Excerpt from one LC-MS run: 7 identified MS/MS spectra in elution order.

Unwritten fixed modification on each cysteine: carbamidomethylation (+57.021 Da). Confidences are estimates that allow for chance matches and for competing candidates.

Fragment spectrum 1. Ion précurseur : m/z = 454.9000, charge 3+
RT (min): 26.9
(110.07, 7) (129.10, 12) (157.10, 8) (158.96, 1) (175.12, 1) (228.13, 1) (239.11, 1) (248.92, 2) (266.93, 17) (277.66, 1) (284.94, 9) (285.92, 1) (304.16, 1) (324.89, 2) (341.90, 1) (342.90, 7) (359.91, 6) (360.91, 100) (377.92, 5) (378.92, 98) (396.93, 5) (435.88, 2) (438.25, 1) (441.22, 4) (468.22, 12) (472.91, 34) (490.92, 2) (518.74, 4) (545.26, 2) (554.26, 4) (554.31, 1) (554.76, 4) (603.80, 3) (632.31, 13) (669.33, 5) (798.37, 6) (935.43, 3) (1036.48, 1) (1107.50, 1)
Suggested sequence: VGVATHEDIHRE (confidence 0.90)
Modified residues: none
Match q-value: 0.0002
Precursor neutral mass: 1361.678 Da
Stretches of unproven order: R11-E12
Peak identities: Imm-H (110.07); a2 (129.10); b2 (157.10); int. GVA (228.13); y4^2 (277.66); y2 (304.16); y3 (441.22); y7^2 (468.22); y8^2 (518.74); y9-18^2 (545.26); y9^2 (554.26); y4 (554.31); y10^2 (603.80); y11^2 (632.31); y5 (669.33); y6 (798.37); y7 (935.43); y8 (1036.48); y9 (1107.50)

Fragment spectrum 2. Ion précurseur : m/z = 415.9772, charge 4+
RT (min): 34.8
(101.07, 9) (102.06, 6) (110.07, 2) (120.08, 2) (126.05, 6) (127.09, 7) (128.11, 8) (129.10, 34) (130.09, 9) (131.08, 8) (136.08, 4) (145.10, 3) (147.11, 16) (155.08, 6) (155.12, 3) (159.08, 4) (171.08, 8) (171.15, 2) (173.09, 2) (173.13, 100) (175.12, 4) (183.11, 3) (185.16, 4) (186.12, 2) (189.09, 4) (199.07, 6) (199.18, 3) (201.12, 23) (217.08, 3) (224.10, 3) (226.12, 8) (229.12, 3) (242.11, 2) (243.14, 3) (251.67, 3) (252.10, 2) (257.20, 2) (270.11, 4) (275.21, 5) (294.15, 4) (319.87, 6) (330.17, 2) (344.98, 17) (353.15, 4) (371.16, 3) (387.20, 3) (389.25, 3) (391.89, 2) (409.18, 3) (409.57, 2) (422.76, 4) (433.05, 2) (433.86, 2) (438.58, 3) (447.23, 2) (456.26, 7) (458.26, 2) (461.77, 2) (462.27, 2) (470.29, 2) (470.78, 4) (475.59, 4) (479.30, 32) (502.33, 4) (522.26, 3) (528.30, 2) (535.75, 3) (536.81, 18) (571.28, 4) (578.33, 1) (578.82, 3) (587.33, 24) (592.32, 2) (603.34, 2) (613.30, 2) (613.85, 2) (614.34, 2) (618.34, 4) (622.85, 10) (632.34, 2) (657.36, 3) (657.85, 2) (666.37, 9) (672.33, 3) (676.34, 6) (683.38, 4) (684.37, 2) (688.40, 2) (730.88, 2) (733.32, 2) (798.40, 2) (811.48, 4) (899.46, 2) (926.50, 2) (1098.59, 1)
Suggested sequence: TVESATDIRADINKK (confidence 0.99)
Modified residues: none
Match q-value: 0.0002
Precursor neutral mass: 1659.880 Da
Stretches of unproven order: T1-V2, A10-D11
Peak identities: Imm-E (102.06); y1-18 (129.10); y1-17 (130.09); int. SA-28 (131.08); int. AT-28 (145.10); y1 (147.11); int. AT-18 (155.08); int. SA (159.08); int. AT (173.09); a2 (173.13); b2-18 (183.11); int. ES-28 (189.09); int. ES-18 (199.07); b2 (201.12); int. ES (217.08); int. VE (229.12); int. NK (243.14); y4^2 (251.67); y2-18 (257.20); y2 (275.21); y8^3 (319.87); b3 (330.17); y3 (389.25); y10^3 (391.89); y7^2 (422.76); int. DIRA (456.26); y8-18^2 (470.29); y8-17^2 (470.78); y8^2 (479.30); y4 (502.33); y9-17^2 (528.30); y9^2 (536.81); y10-18^2 (578.33); y10-17^2 (578.82); y10^2 (587.33); y11-18^2 (613.85); y11-17^2 (614.34); y11^2 (622.85); y12-18^2 (657.36); y12-17^2 (657.85); y12^2 (666.37); y6 (688.40); y13^2 (730.88)

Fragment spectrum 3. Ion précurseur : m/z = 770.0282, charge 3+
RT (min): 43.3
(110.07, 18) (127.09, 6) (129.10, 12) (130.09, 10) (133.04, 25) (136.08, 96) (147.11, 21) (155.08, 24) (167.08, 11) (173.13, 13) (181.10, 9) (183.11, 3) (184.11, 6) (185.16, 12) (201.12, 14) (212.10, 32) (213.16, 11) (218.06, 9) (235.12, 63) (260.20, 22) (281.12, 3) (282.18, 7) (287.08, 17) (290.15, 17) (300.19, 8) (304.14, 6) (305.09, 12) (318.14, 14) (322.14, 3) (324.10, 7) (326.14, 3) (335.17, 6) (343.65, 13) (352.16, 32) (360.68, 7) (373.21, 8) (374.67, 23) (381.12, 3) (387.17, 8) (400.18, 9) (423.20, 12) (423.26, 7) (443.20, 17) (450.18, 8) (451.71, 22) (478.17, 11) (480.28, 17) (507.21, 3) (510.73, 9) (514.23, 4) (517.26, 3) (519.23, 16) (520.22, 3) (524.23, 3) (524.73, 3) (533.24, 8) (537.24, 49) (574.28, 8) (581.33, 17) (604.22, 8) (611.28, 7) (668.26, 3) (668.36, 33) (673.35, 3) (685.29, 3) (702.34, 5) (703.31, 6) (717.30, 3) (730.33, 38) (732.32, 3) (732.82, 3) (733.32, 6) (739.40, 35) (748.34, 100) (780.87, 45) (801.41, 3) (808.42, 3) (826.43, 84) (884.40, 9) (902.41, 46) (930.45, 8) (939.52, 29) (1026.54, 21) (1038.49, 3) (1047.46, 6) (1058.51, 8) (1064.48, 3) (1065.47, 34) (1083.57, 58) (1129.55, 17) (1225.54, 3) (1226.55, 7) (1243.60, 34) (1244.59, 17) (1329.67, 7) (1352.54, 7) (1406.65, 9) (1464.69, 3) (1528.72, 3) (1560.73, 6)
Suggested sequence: HPSTNPNPGYCGSLSASTGYLK (confidence 0.99)
Modified residues: only the fixed ones
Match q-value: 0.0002
Precursor neutral mass: 2307.063 Da
Stretches of unproven order: H1-P2, S3-T4, P6-N7, P8-G9
Peak identities: Imm-H (110.07); int. PG-28 (127.09); y1-18 (129.10); y1-17 (130.09); Imm-C(cam) (133.04); Imm-Y (136.08); y1 (147.11); int. PG (155.08); int. SL-28 (173.13); int. SL-18 (183.11); int. SL (201.12); b4^2 (212.10); int. CG (218.06); b2 (235.12); y2 (260.20); int. CGS-18 (287.08); b3-18 (304.14); int. CGS (305.09); int. PGY (318.14); int. YC (324.10); int. NPN (326.14); b7^2 (374.67); int. GYC (381.12); b4 (423.20); y3 (423.26); b9-17^2 (443.20); b9^2 (451.71); int. PGYC (478.17); y4 (480.28); b5-18 (519.23); b5-17 (520.22); b10-18^2 (524.23); b10-17^2 (524.73); b10^2 (533.24); b5 (537.24); y5 (581.33); int. PSTNPN (611.28); y6 (668.36); b13^2 (685.29); b7-18 (730.33); b14-18^2 (732.82); y7 (739.40); b7 (748.34); y15^2 (780.87); y8-18 (808.42); y8 (826.43); b9-18 (884.40); b9 (902.41); y9 (939.52); y10 (1026.54); b10-18 (1047.46); b10 (1065.47); y11 (1083.57); y12 (1243.60); b13-17 (1352.54); y13 (1406.65); y15 (1560.73)

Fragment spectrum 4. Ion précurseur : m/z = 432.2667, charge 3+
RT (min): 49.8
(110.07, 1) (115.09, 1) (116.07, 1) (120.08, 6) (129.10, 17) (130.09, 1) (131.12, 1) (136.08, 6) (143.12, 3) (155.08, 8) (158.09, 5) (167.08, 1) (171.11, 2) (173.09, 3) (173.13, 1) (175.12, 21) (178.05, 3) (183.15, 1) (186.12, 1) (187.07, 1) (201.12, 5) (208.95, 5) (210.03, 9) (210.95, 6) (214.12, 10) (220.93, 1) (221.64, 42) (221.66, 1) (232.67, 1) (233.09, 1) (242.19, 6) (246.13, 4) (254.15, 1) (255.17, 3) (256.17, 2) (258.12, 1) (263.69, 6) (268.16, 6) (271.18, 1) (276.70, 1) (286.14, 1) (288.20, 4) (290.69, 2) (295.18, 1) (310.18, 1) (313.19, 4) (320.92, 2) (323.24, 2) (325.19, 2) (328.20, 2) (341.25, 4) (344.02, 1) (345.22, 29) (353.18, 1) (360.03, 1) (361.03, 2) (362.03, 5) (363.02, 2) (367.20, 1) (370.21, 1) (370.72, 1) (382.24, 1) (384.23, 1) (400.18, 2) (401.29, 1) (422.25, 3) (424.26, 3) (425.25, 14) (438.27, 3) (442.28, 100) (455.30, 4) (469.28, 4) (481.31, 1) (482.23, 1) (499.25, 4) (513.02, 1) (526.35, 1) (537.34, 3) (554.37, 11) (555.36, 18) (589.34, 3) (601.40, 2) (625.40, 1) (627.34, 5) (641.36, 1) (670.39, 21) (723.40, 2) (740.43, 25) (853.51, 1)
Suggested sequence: LKVNVADLPGLR (confidence 0.98)
Modified residues: none
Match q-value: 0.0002
Precursor neutral mass: 1293.778 Da
Stretches of unproven order: L1-K2
Peak identities: int. VA-28 (143.12); int. PG (155.08); y1-17 (158.09); int. VA (171.11); y1 (175.12); int. VN-28 (186.12); int. AD (187.07); int. VN (214.12); y4^2 (221.64); b2 (242.19); int. LPG (268.16); y2-17 (271.18); int. VAD (286.14); y2 (288.20); int. VNV (313.19); b3-18 (323.24); y3-17 (328.20); b3 (341.25); y3 (345.22); b7^2 (370.72); int. VNVA (384.23); int. NVAD (400.18); y4-17 (425.25); b4-17 (438.27); y4 (442.28); b4 (455.30); b5-17 (537.34); b5 (554.37); y5 (555.36); y6 (670.39); b7-17 (723.40); b7 (740.43); b8 (853.51)

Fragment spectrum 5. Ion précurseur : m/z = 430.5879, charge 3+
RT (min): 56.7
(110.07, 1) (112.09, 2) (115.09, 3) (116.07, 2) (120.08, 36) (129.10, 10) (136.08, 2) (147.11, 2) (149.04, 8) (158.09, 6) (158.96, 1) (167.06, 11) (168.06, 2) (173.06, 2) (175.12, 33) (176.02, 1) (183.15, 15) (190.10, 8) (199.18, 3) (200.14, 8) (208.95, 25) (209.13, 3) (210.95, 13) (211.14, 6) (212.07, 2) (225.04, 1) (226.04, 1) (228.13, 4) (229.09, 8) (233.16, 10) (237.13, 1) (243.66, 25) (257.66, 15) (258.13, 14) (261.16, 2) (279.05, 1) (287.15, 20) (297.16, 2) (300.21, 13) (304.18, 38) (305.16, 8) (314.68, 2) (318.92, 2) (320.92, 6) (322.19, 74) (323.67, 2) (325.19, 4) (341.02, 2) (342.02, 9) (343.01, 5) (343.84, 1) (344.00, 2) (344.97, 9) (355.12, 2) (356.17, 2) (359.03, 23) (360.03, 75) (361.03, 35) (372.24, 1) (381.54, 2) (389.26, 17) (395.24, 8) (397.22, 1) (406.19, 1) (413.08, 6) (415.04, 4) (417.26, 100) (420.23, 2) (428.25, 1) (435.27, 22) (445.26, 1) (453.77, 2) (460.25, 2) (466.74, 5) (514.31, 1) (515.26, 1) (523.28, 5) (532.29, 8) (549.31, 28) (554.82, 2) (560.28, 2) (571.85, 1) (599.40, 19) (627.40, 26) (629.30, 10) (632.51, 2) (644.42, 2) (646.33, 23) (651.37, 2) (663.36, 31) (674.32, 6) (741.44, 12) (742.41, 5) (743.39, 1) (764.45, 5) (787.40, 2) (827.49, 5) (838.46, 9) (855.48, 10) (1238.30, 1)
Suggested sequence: FRIPLNNIFR (confidence 0.99)
Modified residues: none
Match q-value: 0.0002
Precursor neutral mass: 1288.742 Da
Stretches of unproven order: F1-R2
Peak identities: Imm-R-17 (112.09); Imm-F (120.08); y1-17 (158.09); y1 (175.12); int. IP-28 (183.15); int. LN-28 (200.14); b3^2 (209.13); int. IP (211.14); int. LN (228.13); int. NN (229.09); int. IF-28 (233.16); b4^2 (257.66); int. IF (261.16); b2-17 (287.15); b2 (304.18); y2 (322.19); y5-17^2 (323.67); int. PLN (325.19); a3 (389.26); b3 (417.26); b7^2 (428.25); y3 (435.27); b4 (514.31); y4-17 (532.29); y4 (549.31); a5 (599.40); b5 (627.40); y5-17 (646.33); y5 (663.36); b6 (741.44); a7 (827.49); b7-17 (838.46); b7 (855.48)

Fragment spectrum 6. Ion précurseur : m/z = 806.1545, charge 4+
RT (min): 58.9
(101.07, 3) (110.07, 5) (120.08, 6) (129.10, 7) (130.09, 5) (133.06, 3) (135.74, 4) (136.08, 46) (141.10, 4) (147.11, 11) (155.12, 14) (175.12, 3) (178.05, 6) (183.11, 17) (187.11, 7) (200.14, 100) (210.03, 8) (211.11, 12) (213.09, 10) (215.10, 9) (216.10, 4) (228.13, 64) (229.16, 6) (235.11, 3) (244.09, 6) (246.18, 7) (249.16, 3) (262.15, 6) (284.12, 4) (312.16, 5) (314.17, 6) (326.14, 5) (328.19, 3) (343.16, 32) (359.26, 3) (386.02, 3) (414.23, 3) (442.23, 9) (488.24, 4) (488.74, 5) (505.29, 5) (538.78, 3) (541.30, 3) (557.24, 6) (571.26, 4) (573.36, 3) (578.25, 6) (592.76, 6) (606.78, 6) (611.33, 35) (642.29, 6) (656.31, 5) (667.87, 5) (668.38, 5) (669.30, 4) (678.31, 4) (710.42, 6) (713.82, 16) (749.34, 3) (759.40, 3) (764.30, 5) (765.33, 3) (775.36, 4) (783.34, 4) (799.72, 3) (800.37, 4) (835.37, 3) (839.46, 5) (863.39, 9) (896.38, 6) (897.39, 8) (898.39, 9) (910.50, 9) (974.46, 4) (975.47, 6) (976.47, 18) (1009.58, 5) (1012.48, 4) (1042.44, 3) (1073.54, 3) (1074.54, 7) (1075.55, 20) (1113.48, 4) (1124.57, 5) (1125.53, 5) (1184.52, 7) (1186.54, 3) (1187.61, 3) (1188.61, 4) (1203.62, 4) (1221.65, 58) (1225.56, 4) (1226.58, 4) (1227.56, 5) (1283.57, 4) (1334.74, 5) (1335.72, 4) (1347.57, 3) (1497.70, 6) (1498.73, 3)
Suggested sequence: NLDVVFMAHPSQENAAYLPDVAEHDVIVK (confidence 0.99)
Modified residues: none
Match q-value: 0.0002
Precursor neutral mass: 3220.589 Da
Stretches of unproven order: N1-L2, F6-Y17, P19-D20, D25-V26
Peak identities: Imm-Q (101.07); Imm-H (110.07); Imm-F (120.08); y1-18 (129.10); y1-17 (130.09); Imm-Y (136.08); y1 (147.11); int. DV-28 (187.11); a2 (200.14); b2-17 (211.11); int. PD (213.09); int. DV (215.10); int. SQ (216.10); b2 (228.13); y2-17 (229.16); int. AY (235.11); int. EN (244.09); y2 (246.18); int. PDV (312.16); int. DVV (314.17); b3-17 (326.14); int. LDV (328.19); b3 (343.16); y3 (359.26); a4 (414.23); b4 (442.23); y9^2 (505.29); b5 (541.30); y5 (573.36); y11^2 (611.33); y12^2 (667.87); y6 (710.42); y7 (839.46); y8 (910.50); y9 (1009.58); p^3 (1074.54); y11-18 (1203.62); y11 (1221.65); y12 (1334.74)

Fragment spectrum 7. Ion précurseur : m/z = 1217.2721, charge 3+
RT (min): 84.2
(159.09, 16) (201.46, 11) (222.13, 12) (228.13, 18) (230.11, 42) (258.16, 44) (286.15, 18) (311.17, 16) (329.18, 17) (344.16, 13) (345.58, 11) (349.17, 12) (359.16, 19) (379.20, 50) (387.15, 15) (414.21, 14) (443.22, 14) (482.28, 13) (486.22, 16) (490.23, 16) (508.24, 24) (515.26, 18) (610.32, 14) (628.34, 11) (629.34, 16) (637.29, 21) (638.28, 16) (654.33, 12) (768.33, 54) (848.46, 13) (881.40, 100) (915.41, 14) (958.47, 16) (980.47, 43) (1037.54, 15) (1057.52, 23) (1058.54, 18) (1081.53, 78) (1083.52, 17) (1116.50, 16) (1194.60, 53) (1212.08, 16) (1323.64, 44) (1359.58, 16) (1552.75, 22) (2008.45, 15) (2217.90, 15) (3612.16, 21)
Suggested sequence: WVQTLSDQVQEEVLNTQVTQELTVLMEETMK (confidence 0.99)
Modified residues: none
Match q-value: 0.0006
Precursor neutral mass: 3648.794 Da
Stretches of unproven order: W1-V2, S6-Q8, Q10-V18, T19-Q20, T29-K31
Peak identities: Imm-W (159.09); int. VQ (228.13); int. QT (230.11); a2 (258.16); b2 (286.15); int. VQT-18 (311.17); int. VQT (329.18); int. TQE (359.16); y3 (379.20); int. QEE (387.15); b3 (414.21); int. VQEE (486.22); y4-18 (490.23); y4 (508.24); b4 (515.26); b5-18 (610.32); b5 (628.34); y5 (637.29); y6 (768.33); y7 (881.40); b8 (958.47); y8 (980.47); b9 (1057.52); y9 (1081.53); y10 (1194.60); y11 (1323.64); y13 (1552.75)

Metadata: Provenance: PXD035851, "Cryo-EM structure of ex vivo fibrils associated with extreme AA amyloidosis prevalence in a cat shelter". Species of origin: Felis catus. Sample details: strain: domestic short hair; material: kidney; health: AA amyloidosis with renal failure; setting: animal shelter. Protease for the digest: trypsin. Mass spectrometer: Q Exactive. Fragmentation method: HCD.